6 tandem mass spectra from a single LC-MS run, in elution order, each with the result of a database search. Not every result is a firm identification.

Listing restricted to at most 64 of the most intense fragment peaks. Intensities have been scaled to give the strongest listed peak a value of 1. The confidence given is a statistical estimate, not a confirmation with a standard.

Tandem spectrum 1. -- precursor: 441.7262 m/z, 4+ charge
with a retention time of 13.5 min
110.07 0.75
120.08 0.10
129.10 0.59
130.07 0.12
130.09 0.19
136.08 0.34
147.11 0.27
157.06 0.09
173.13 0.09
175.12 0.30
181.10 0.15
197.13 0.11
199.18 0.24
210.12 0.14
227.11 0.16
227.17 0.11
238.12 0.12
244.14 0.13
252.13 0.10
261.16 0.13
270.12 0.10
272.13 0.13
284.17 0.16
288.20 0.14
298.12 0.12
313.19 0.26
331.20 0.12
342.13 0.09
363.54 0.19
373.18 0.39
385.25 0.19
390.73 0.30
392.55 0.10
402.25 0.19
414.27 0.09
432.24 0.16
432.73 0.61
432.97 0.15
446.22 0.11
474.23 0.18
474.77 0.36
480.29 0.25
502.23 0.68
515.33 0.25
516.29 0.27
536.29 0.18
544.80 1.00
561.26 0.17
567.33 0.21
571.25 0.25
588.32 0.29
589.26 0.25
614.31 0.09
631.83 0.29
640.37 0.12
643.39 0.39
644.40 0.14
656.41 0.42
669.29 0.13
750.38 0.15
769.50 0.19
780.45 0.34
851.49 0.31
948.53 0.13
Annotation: y1 = 175.12, y2 = 288.20, y3 = 402.25, y4 = 515.33, y5 = 643.39, y6 = 780.45, y6 2+ = 390.73, y7 = 851.49, y8 2+ = 474.77, y9 2+ = 516.29, y10 2+ = 544.80, y10 3+ = 363.54, y11 2+ = 588.32, y11 3+ = 392.55, y12 2+ = 631.83, b2 = 244.14, b3 = 373.18, b4 = 502.23, b5 = 589.26, y10-NH3 2+ = 536.29, b2-NH3 = 227.11, b5-H2O = 571.25, a4 = 474.23, a5 = 561.26, int(T[-18.0106]P) = 181.10, int(GT[-18.0106]P) = 238.12, int(T[-18.0106]PA) = 252.13, imm. H = 110.07
Proposed sequence: SREESSGT[-18.0106]PAHQLNLR
P(correct): 90%
Chemical formula: C72H118N26O26 | Error: +2.6 ppm | Intensity explained: 55% | Bond coverage: 14 of 15 | Protein: Fermitin family homolog 2 (Fermt2, Q8CIB5) | Residues: 409-424 | Precursor neutral mass: 1762.876 Da | Order not shown by the fragments: S1-R2

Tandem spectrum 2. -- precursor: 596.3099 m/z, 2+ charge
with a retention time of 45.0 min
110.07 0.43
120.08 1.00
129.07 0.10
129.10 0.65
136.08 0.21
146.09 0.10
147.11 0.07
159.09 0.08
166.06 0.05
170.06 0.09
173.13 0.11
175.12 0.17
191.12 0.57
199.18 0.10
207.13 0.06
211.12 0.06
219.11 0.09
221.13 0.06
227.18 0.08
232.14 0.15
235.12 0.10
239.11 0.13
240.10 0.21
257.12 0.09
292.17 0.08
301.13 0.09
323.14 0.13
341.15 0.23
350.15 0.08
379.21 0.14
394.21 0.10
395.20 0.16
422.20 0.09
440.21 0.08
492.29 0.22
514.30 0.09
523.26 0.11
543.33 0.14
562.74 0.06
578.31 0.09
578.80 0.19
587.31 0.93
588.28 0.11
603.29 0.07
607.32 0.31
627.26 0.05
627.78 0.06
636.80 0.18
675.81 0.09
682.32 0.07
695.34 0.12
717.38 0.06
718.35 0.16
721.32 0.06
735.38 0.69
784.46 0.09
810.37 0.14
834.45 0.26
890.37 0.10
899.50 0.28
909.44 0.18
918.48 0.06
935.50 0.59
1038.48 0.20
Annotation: y1 = 175.12, y2 = 232.14, y3 = 379.21, y4 = 492.29, y5 = 607.32, y6 = 735.38, y7 = 834.45, y8 = 935.50, b2 = 257.12, y6-NH3 = 718.35, b2-H2O = 239.11, b2-NH3 = 240.10, b3-NH3 = 341.15, b4-NH3 = 440.21, b6-H2O = 682.32, precursor-H2O 2+ = 587.31, imm. F = 120.08
Proposed sequence: QQTVQDLFGR
P(correct): 99%
Chemical formula: C51H82N16O17 | Error: +0.7 ppm | Intensity explained: 46% | Bond coverage: 8 of 9 | Protein: Stress-70 protein, mitochondrial (Hspa9, P38647) | Residues: 396-405 | Precursor neutral mass: 1190.605 Da | Order not shown by the fragments: none

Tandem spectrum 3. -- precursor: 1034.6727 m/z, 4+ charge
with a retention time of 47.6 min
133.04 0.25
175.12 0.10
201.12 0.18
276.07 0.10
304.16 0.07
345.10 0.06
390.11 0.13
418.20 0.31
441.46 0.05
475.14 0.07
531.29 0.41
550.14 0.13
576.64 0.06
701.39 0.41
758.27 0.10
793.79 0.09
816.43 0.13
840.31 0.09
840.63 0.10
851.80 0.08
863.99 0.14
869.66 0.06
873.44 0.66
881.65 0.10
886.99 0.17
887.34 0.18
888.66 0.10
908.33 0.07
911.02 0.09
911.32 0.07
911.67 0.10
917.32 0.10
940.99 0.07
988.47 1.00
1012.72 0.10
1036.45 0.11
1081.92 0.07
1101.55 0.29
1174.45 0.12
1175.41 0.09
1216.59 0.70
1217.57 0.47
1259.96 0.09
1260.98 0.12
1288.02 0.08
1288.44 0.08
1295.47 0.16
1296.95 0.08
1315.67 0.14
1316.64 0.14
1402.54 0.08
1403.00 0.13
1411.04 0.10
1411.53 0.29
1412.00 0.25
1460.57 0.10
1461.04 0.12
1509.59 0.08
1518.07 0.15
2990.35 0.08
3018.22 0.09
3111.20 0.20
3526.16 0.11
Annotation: y1 = 175.12, y2 = 304.16, y3 = 418.20, y4 = 531.29, y6 = 701.39, y7 = 816.43, y8 = 873.44, y9 = 988.47, y10 = 1101.55, y11 = 1216.59, y12 = 1315.67, b2 = 276.07, b3 = 390.11, b4 = 550.14, b9 = 1175.41, b12 2+ = 758.27, b13 2+ = 793.79, b22 2+ = 1259.96, b22 3+ = 840.31, b23 2+ = 1295.47, b23 3+ = 863.99, b24 3+ = 917.32, b25 2+ = 1411.04, b26 2+ = 1460.57, b27 2+ = 1518.07, a1 = 133.04, int(DGDG) = 345.10, b25 2+ 13C = 1411.53
Proposed sequence: C[+57.0215]DNC[+57.0215]PYNHNPDQADTDKN[+0.9840]GEGDAC[+57.0215]AVDIDGDGILNER
P(correct): 75%
Precursor neutral mass: 4134.662 Da

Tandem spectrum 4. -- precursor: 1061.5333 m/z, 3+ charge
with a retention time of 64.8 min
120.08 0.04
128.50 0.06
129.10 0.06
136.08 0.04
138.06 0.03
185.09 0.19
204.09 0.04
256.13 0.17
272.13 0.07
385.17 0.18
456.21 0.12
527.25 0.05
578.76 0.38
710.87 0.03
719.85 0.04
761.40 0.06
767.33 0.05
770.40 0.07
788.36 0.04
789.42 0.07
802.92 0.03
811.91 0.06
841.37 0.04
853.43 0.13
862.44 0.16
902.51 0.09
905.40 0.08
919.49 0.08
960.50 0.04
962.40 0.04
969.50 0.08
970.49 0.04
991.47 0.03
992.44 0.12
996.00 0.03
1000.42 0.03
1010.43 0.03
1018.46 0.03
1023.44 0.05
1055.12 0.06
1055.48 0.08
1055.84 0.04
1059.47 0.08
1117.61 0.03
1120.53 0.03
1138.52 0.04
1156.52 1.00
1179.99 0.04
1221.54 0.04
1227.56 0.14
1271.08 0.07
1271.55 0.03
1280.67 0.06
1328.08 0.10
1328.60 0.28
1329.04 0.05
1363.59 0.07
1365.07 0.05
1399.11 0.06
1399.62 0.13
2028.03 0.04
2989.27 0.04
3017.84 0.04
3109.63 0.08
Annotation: y10 = 962.40, y11 = 1059.47, y12 = 1156.52, y12 2+ = 578.76, y13 = 1227.56, y14 = 1328.60, b7 = 789.42, b8 = 902.51, b11 = 1117.61, b12 = 1280.67, b15 2+ = 770.40, y1-H2O = 129.10, y12-H2O = 1138.52, b14-H2O 2+ = 710.87, b15-H2O 2+ = 761.40, b16-H2O 2+ = 811.91, b17-H2O 2+ = 862.44, b19-H2O 2+ = 969.50, precursor-NH3 3+ = 1055.84, int(PS) = 185.09, imm. Y = 136.08
Proposed sequence: PAHILQEISGAYSATTTITAPPSGGQQN[+0.9840]GGEK
P(correct): 85%
Chemical formula: C136H216N38O50 | Error: +8.0 ppm | Intensity explained: 53% | Bond coverage: 10 of 31 | Protein: Stearoyl-CoA desaturase 2 (Scd2, P13011) | Residues: 2-33 | Precursor neutral mass: 3181.578 Da | Order not shown by the fragments: P1-E7, S9-A11, S13-T15, T16-I18, S23-K32

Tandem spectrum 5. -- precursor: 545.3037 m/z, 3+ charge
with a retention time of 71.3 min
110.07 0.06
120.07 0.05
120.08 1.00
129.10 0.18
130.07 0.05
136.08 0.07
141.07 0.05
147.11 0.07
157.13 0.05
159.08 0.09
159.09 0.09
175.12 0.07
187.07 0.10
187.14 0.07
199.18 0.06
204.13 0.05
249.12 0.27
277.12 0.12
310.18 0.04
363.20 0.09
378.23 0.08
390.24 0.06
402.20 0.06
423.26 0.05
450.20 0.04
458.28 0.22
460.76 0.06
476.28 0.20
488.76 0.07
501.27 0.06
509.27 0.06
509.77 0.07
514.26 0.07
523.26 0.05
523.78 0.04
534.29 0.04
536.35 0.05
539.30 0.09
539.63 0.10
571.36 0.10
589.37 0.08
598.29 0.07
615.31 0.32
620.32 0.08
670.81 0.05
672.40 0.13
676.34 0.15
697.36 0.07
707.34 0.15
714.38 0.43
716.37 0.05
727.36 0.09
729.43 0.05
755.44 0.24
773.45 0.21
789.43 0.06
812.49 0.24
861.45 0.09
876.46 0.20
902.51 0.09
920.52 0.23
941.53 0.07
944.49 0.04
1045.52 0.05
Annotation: y1 = 175.12, y3 = 363.20, y4 = 476.28, y5 = 589.37, y6 = 672.40, y7 = 773.45, y8 = 920.52, y8 2+ = 460.76, b4 = 402.20, b5 = 501.27, b6 = 615.31, b7 = 714.38, b8 = 861.45, b10 = 1045.52, b10 2+ = 523.26, y4-H2O = 458.28, y5-H2O = 571.36, y7-H2O = 755.44, y7-H2O 2+ = 378.23, y8-H2O = 902.51, y13-NH3 2+ = 716.37, b6-NH3 = 598.29, b7-NH3 = 697.36, b9-H2O = 944.49, b10-H2O 2+ = 514.26, precursor-H2O 3+ = 539.30, precursor-NH3 3+ = 539.63, int(GT-H2O) = 141.07, int(GT) = 159.08, int(FT) = 249.12, imm. F = 120.08
Proposed sequence: KGTDVNVFTT[-18.0106]ILTSR
P(correct): 85%
Chemical formula: C72H120N20O23 | Error: +3.5 ppm | Intensity explained: 64% | Bond coverage: 10 of 14 | Protein: Annexin A1 (Anxa1, P10107) | Residues: 214-228 | Precursor neutral mass: 1632.889 Da | Order not shown by the fragments: K1-D4, T13-S14

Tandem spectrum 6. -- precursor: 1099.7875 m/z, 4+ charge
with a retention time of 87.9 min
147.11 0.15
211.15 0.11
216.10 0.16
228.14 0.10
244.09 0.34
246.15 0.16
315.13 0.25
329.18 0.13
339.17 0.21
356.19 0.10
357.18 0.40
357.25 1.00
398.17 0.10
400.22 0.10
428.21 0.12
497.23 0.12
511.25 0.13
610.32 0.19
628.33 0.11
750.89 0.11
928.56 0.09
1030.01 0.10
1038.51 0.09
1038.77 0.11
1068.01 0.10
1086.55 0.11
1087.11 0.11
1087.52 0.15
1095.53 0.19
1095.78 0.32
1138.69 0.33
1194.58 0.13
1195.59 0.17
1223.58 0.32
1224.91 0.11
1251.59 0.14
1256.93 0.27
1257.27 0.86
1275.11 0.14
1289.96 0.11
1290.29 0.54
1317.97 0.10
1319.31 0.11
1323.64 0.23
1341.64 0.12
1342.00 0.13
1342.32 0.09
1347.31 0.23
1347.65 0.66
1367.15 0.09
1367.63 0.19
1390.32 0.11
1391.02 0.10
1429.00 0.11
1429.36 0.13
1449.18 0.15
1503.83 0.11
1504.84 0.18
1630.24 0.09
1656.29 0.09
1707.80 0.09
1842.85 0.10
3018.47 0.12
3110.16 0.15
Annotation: y1 = 147.11, y3 = 357.25, y8 = 928.56, y10 = 1138.69, y13 = 1503.83, y18 2+ = 1030.01, y21 2+ = 1194.58, y24 2+ = 1367.15, y33 3+ = 1256.93, y34 3+ = 1289.96, y35 3+ = 1323.64, b3 = 357.18, b4 = 428.21, b6 = 628.33, b10 = 1086.55, b14 2+ = 750.89, b36 3+ = 1347.31, b3-H2O = 339.17, b5-H2O = 511.25, b6-H2O = 610.32, b12-NH3 = 1223.58, a3 = 329.18, a4 = 400.22, precursor-NH3 4+ = 1095.53, int(PI) = 211.15, int(N[+0.9840]Q-CO) = 216.10, int(N[+0.9840]Q) = 244.09, int(N[+0.9840]QA) = 315.13, precursor-NH3 4+ 13C = 1095.78, y33 3+ 13C = 1257.27, b36 3+ 13C = 1347.65, y13 13C = 1504.84
Proposed sequence: LN[+0.9840]QATVTSNRPGLFYGQC[+57.0215]SEIC[+57.0215]GSNHSFMPIVLEMVPLK
P(correct): 50%
Not ruled out: LNQ[+0.9840]ATVTSNRPGLFYGQC[+57.0215]SEIC[+57.0215]GSNHSFMPIVLEMVPLK [35%]
Positional isomers that this scan does not fully resolve.
Precursor neutral mass: 4395.121 Da

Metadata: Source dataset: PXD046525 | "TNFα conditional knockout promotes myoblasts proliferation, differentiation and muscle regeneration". The sample derives from Mus musculus. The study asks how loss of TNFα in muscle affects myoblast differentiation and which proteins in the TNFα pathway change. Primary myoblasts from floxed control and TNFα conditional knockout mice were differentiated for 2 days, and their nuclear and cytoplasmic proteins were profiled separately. Recorded for this sample: material: primary myoblasts; genotype: floxed control (Tnf flox); time: 2 days differentiation; extract: cytoplasmic protein fraction. Digestion was done with trypsin. Note that the data were acquired on Orbitrap Exploris 480 with HCD fragmentation.